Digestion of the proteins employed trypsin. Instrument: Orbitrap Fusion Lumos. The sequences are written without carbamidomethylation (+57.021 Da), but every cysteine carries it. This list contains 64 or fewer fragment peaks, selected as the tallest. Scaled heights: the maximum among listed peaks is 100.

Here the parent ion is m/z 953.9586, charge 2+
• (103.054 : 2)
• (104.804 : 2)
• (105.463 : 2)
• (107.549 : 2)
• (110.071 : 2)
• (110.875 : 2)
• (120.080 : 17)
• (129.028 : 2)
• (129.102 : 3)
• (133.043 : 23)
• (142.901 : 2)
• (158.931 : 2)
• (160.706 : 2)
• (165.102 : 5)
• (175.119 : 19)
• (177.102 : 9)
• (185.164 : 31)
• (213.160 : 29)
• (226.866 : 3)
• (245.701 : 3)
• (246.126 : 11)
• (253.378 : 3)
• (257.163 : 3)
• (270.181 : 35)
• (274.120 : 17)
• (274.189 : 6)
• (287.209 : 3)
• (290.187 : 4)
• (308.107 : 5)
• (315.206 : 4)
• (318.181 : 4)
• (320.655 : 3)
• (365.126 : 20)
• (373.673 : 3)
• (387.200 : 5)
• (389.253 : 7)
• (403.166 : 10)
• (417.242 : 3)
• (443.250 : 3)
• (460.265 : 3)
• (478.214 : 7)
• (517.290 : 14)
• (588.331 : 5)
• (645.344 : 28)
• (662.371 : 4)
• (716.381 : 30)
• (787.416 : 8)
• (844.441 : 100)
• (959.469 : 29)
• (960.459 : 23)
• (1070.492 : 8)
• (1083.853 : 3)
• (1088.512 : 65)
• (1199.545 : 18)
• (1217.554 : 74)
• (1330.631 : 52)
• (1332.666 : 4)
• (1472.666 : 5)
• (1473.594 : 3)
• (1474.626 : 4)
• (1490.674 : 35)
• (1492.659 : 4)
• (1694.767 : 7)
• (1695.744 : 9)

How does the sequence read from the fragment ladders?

Precursor record: m/z 953.9586 | charge 2+ | neutral mass 1905.903 Da.

The y ladder begins at 19.018 (water plus a proton) and is read from the C-terminus:
y1 175.119: +156.101 = R
y2 274.189: +99.070 = V
y3 460.265: +186.076 = W
y4 517.290: +57.025 = G
y5 588.331: +71.041 = A
y6 645.344: +57.013 = G
y7 716.381: +71.037 = A
y8 787.416: +71.035 = A
y9 844.441: +57.025 = G
y10 959.469: +115.028 = D
y11 1088.512: +129.043 = E
y12 1217.554: +129.042 = E
y13 1330.631: +113.077 = L/I
y14 1490.674: +160.043 = C(+57.02)
y16 1694.767: +204.093 = a mass that would fit F + G
Gap from the last y ion to MH+: 212.14 = a mass that would fit L/I + V

b series, read from the N-terminus, starting from a proton (1.007):
b2 213.160: +212.153 = a mass that would fit L/I + V
b3 270.181: +57.021 = G
b4 417.242: +147.061 = F

Sequence with mass gaps: <212.153>GFCLEEDGAAGAGWVR. Each L may be isoleucine.

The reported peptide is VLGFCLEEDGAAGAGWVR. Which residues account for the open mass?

212.153: VL, 212.152 by calculation
Calculated mass 1905.904 Da; observed 1905.903 Da.

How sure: 99%
Peaks accounted for: 175.119 is y(1), 274.189 is y(2), 460.265 is y(3), 517.290 is y(4), 588.331 is y(5), 645.344 is y(6), 716.381 is y(7), 787.416 is y(8), 844.441 is y(9), 959.469 is y(10), 1088.512 is y(11), 1217.554 is y(12), 1330.631 is y(13), 1490.674 is y(14), 1694.767 is y(16), 213.160 is b(2), 270.181 is b(3), 417.242 is b(4), 257.163 is y(2)-17, 1070.492 is y(11)-18, 1199.545 is y(12)-18, 1472.666 is y(14)-18, 185.164 is a(2), 389.253 is a(4), 246.126 is int(CL-28), 274.120 is int(CL), 308.107 is int(FC), 318.181 is int(LGF), 365.126 is int(GFC), 403.166 is int(CLE), 478.214 is int(LGFC), 120.080 is imm. F, 133.043 is imm. C(cam)